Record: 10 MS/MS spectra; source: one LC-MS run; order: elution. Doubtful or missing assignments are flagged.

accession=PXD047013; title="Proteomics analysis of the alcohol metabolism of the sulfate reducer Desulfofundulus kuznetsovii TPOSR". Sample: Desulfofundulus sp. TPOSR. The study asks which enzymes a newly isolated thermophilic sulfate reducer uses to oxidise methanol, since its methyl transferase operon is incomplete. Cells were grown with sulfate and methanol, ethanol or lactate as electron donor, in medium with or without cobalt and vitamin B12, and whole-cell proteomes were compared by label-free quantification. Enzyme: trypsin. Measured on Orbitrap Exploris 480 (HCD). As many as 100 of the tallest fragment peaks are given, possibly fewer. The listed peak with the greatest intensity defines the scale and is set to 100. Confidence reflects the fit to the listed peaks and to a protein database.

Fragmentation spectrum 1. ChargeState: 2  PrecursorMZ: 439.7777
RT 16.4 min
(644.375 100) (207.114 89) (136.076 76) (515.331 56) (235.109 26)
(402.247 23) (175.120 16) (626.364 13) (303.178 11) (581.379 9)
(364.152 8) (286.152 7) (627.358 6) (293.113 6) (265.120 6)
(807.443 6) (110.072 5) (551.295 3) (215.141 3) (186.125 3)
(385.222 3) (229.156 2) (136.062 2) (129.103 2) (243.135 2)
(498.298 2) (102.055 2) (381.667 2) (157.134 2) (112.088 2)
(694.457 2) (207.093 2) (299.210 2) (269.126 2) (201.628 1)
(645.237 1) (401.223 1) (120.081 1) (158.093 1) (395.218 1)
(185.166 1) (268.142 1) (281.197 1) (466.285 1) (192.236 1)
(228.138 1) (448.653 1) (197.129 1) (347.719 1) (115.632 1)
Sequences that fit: unknown
Observed mass: 877.541 Da

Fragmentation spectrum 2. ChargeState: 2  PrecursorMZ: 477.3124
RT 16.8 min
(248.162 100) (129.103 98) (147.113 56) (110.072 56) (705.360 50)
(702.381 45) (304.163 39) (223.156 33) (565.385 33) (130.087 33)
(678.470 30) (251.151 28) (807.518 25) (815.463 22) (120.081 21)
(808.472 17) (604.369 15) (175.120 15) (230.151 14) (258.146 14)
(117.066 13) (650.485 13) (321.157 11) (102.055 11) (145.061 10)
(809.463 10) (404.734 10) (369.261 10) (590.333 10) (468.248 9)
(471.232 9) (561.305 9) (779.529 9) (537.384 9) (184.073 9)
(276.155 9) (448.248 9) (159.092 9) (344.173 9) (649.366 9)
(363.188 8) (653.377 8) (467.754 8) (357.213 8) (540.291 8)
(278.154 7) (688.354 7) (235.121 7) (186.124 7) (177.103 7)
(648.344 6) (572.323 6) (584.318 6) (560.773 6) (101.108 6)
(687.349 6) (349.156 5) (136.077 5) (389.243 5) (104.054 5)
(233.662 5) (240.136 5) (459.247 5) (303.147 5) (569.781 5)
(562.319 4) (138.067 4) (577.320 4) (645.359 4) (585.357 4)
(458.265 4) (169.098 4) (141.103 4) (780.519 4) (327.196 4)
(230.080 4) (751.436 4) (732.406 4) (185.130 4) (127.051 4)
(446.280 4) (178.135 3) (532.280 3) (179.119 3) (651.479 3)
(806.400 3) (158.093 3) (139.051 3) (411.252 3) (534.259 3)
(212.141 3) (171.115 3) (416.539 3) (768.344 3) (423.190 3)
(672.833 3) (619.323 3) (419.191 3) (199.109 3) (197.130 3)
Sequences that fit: {"RVIPVLEK": 0.65}
Observed mass: 952.610 Da
What each peak is: 147.113 -> y1 | 276.155 -> y2 | 389.243 -> y3 | 585.357 -> y5 | 369.261 -> b3 | 233.662 -> b4^2 | 565.385 -> b5 | 678.470 -> b6 | 807.518 -> b7 | 129.103 -> y1-H2O | 130.087 -> y1-NH3 | 258.146 -> y2-H2O | 101.108 -> imm K | 102.055 -> imm E
Another precursor seems to contribute: RAGADIIITYHAK [z=3] - 471.232 -> b5 | 584.318 -> b6 | 619.323 -> y5 | 732.406 -> y6

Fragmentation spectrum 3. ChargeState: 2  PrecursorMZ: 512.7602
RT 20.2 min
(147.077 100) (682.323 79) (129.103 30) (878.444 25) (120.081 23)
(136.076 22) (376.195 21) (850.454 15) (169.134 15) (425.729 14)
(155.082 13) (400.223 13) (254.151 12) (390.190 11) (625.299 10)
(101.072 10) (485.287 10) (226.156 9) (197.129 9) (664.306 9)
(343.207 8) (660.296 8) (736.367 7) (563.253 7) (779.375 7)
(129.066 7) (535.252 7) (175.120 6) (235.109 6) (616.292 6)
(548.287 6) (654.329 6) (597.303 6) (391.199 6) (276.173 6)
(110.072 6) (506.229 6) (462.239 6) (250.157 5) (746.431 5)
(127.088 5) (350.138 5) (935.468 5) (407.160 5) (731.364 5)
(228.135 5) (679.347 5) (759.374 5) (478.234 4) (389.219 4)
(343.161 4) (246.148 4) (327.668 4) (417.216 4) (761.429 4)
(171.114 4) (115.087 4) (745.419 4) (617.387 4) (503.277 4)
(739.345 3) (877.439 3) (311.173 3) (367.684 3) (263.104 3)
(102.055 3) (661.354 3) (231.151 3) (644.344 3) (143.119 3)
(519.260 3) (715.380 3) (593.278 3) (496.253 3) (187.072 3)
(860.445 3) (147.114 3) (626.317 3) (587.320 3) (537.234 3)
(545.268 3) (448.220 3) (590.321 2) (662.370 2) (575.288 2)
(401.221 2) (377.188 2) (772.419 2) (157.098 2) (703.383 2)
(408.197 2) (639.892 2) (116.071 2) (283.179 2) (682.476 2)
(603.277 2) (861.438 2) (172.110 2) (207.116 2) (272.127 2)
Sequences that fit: not identified
Observed mass: 1023.506 Da

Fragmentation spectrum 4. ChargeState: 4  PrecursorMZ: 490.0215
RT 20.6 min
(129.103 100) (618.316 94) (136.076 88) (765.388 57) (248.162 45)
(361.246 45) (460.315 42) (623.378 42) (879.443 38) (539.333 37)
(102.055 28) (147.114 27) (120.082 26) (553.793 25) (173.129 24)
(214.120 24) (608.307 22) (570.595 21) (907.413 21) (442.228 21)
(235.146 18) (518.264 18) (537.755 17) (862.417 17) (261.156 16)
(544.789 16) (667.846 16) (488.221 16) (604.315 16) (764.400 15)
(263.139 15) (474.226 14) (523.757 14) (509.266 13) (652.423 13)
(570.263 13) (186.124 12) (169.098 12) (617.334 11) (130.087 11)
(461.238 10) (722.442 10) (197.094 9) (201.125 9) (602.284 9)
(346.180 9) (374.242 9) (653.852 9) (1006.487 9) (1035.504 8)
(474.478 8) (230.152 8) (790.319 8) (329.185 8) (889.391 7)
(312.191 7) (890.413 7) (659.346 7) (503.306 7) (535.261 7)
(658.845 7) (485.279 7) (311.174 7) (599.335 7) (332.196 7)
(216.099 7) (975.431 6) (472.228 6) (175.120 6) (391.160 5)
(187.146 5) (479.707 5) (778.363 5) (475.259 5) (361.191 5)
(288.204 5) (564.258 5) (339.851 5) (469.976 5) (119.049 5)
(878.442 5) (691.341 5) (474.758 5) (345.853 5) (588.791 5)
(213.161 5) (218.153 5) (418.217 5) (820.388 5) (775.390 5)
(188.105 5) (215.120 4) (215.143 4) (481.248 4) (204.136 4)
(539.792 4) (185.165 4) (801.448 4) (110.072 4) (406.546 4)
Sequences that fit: no reliable match
Observed mass: 1956.057 Da

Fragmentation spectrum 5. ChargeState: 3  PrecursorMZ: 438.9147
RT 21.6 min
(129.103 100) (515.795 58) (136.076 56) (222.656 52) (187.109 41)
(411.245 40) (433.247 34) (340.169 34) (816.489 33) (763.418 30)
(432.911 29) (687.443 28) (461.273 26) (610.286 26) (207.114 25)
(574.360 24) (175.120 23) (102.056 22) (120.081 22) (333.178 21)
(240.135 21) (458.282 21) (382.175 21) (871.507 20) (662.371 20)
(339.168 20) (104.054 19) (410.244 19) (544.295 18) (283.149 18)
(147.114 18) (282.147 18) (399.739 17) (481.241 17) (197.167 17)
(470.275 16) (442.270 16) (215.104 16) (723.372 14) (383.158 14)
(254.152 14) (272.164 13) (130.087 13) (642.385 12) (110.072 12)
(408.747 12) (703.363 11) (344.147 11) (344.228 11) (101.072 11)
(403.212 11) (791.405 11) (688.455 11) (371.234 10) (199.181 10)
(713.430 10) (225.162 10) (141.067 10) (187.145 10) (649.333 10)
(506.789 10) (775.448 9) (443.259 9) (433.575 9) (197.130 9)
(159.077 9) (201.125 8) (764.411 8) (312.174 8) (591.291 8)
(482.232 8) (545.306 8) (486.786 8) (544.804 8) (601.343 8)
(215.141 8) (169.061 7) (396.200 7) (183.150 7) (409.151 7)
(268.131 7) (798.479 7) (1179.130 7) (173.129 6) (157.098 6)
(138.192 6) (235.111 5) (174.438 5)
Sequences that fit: {"QGVDVELLKGEK": 0.99}
Cleavages seen: 8 of 11
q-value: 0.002
Protein match: GTP diphosphokinase (SAMN02745219_03271, A0A1M6LXS8)
Observed mass: 1313.722 Da
What each peak is: 147.114 -> y1 | 333.178 -> y3 | 461.273 -> y4 | 574.360 -> y5 | 687.443 -> y6 | 344.228 -> y6^2 | 816.489 -> y7 | 408.747 -> y7^2 | 458.282 -> y8^2 | 515.795 -> y9^2 | 129.103 -> y1-H2O | 130.087 -> y1-NH3 | 443.259 -> y4-H2O | 798.479 -> y7-H2O | 399.739 -> y7-H2O^2 | 506.789 -> y9-H2O^2 | 169.061 -> b2-NH3 | 268.131 -> b3-NH3 | 382.175 -> b4-H2O | 383.158 -> b4-NH3 | 481.241 -> b5-H2O | 482.232 -> b5-NH3 | 610.286 -> b6-H2O | 723.372 -> b7-H2O | 101.072 -> a1 | 432.911 -> parent-H2O^3 | 344.147 -> internal-DVE | 102.056 -> imm E | 433.247 -> parent-H2O^3 13C

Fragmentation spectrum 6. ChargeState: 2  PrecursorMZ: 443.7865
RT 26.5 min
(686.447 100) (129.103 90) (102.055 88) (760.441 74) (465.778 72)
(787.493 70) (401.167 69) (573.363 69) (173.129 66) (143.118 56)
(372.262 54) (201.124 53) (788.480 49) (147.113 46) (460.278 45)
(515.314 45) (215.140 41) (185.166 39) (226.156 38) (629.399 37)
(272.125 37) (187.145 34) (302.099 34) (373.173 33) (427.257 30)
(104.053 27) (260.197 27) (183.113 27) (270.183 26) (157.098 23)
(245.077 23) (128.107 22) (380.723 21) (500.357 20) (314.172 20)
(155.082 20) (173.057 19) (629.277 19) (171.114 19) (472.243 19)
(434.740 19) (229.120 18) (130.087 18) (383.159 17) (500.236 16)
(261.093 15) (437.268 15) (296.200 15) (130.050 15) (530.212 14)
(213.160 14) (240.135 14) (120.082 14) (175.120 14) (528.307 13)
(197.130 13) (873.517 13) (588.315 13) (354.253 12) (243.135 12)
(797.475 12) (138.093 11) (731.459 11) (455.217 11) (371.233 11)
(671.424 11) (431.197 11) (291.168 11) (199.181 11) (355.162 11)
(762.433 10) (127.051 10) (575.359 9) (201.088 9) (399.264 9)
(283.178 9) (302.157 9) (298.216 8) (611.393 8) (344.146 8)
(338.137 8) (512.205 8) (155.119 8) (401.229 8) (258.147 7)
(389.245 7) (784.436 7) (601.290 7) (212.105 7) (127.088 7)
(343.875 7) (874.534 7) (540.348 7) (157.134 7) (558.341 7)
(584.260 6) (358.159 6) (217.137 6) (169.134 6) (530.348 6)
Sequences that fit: {"VTLIAEIK": 0.99}
Cleavages seen: 7 of 7
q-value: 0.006
Protein match: Indole-3-glycerol phosphate synthase (trpC, A0A1M6HGS7)
Observed mass: 885.558 Da
What each peak is: 147.113 -> y1 | 260.197 -> y2 | 389.245 -> y3 | 460.278 -> y4 | 573.363 -> y5 | 686.447 -> y6 | 787.493 -> y7 | 201.124 -> b2 | 129.103 -> y1-H2O | 130.087 -> y1-NH3 | 371.233 -> y3-H2O | 183.113 -> b2-H2O | 296.200 -> b3-H2O | 173.129 -> a2 | 298.216 -> internal-LIA | 314.172 -> internal-IAE | 399.264 -> internal-TLIA | 427.257 -> internal-LIAE | 102.055 -> imm E

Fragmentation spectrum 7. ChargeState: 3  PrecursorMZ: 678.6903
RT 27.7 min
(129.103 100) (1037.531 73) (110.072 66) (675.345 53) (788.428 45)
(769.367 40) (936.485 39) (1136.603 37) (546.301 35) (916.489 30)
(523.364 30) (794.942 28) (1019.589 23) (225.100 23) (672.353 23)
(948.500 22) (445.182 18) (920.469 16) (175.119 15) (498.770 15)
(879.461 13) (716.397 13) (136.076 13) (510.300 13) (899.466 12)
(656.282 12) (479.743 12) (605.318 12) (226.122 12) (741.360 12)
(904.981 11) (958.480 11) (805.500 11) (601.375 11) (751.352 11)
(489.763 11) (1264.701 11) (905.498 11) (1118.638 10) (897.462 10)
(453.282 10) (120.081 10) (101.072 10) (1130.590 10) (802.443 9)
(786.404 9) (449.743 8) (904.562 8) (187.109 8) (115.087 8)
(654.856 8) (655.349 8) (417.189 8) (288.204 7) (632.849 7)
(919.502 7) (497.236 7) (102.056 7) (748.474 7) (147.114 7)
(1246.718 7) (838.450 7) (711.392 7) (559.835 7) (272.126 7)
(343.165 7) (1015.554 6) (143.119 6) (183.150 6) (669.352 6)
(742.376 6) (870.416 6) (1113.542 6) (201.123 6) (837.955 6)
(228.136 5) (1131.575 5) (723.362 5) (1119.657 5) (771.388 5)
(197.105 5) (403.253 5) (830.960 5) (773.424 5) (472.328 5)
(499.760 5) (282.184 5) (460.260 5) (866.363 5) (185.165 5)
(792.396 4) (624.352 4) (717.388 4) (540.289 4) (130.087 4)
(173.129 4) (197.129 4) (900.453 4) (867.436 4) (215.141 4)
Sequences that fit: not identified
Observed mass: 2033.049 Da
Seems to contain ions of: KPIALPQGVDVQIEGNTVR [z=3] - 175.119 -> y1 | 523.364 -> b5 | 546.301 -> y5 | 675.345 -> y6 | 748.474 -> b7 | 788.428 -> y7 | 904.562 -> b9 | 916.489 -> y8 | 1015.554 -> y9 | 1019.589 -> b10 | 1246.718 -> b12

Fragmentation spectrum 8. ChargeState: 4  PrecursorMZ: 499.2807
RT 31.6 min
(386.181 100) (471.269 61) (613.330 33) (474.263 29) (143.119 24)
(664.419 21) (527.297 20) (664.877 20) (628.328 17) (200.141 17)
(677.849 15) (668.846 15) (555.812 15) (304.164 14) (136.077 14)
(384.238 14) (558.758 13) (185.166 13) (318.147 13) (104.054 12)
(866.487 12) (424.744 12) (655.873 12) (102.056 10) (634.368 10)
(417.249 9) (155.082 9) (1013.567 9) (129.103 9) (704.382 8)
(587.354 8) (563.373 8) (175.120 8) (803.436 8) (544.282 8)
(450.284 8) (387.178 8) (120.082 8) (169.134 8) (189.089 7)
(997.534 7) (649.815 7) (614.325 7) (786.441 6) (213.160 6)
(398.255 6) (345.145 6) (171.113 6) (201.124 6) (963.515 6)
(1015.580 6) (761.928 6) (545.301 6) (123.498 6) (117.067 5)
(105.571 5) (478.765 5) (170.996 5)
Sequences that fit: {"VLMQMLKHPLTDIGIER": 0.99}
Cleavages seen: 8 of 16
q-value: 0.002
Protein match: Probable transaldolase (tal, A0A1M6KCQ2)
Observed mass: 1993.094 Da
What each peak is: 175.120 -> y1 | 304.164 -> y2 | 417.249 -> y3 | 587.354 -> y5 | 803.436 -> y7 | 1013.567 -> y9 | 761.928 -> y13^2 | 213.160 -> b2 | 704.382 -> b12^2 | 185.166 -> a2 | 102.056 -> imm E | 104.054 -> imm M
Another precursor seems to contribute: GSEDIM[Oxidation]WTIKFR [z=3] - 450.284 -> y3 | 563.373 -> y4 | 664.419 -> y5 | 997.534 -> y7

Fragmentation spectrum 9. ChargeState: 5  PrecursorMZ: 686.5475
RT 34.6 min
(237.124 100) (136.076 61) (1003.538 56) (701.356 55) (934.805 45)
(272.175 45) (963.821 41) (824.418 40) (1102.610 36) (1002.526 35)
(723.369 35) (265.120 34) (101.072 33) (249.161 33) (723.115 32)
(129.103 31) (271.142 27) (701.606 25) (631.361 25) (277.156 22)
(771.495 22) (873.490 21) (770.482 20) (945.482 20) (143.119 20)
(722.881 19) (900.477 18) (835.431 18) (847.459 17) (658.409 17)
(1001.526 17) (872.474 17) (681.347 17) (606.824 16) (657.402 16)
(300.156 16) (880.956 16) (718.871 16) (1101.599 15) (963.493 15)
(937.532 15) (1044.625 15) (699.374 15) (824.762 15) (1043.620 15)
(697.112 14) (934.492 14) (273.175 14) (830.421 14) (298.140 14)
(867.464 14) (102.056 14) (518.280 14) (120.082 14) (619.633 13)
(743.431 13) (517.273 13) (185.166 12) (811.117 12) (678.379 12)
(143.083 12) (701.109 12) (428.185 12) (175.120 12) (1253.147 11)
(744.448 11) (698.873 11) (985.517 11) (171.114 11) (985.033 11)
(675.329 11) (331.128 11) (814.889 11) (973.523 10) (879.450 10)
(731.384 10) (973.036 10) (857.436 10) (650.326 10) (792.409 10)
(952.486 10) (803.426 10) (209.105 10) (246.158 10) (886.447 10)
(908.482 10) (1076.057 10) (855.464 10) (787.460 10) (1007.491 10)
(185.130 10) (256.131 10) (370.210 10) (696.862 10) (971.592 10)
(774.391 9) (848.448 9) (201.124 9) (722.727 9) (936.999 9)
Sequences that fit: unknown
Observed mass: 3427.701 Da

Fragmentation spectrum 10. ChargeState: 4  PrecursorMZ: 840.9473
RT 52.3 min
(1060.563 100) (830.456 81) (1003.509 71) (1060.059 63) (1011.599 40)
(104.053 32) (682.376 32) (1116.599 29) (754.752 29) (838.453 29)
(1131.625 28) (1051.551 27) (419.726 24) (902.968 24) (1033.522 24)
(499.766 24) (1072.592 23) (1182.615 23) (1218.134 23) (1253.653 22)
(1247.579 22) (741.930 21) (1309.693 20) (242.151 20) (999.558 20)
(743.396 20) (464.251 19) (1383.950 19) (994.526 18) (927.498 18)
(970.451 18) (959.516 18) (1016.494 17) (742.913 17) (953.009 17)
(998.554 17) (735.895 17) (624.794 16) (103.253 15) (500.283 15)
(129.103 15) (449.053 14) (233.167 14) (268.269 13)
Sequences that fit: unidentified
Observed mass: 3359.760 Da